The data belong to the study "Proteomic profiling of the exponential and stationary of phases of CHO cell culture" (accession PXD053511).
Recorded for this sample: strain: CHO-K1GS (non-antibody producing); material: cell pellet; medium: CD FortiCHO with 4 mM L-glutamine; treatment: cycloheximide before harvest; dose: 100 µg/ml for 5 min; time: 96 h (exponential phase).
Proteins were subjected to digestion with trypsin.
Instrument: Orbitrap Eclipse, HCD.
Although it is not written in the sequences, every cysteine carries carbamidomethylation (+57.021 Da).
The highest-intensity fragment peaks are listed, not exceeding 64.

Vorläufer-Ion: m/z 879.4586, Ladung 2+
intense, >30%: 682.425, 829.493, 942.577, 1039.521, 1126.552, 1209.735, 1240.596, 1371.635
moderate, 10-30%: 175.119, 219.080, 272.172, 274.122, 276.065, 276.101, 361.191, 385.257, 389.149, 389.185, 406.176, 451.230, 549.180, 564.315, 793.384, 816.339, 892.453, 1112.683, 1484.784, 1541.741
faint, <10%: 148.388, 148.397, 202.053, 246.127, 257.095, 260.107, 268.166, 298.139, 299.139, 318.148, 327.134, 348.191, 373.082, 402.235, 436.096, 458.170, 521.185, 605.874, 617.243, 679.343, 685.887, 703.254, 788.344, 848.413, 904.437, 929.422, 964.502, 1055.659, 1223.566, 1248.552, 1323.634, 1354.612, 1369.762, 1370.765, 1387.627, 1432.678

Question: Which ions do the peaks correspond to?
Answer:
* 175.119 = y1 +R
* 272.172 = y2 +P
* 385.257 = y3 +L
* 682.425 = y6 +PSL
* 829.493 = y7 +F
* 942.577 = y8 +I
* 1055.659 = y9 +L
* 1112.683 = y10 +G
* 1209.735 = y11 +P
* 1369.762 = y12 +C
* 1484.784 = y13 +D
* 274.122 = b2 +LC
* 389.149 = b3 +D
* 549.180 = b4 +C
* 703.254 = b6 +PG
* 816.339 = b7 +L
* 929.422 = b8 +I
* 246.127 = a2
* 521.185 = a4
* 788.344 = a7
* 268.166 = PGL internal
* 276.065 = CD internal
* 436.096 = CDC internal
* 1370.765 = y12 iso1

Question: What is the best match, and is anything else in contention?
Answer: LCDCPGLIFPSLLPR
Confidence: 0.99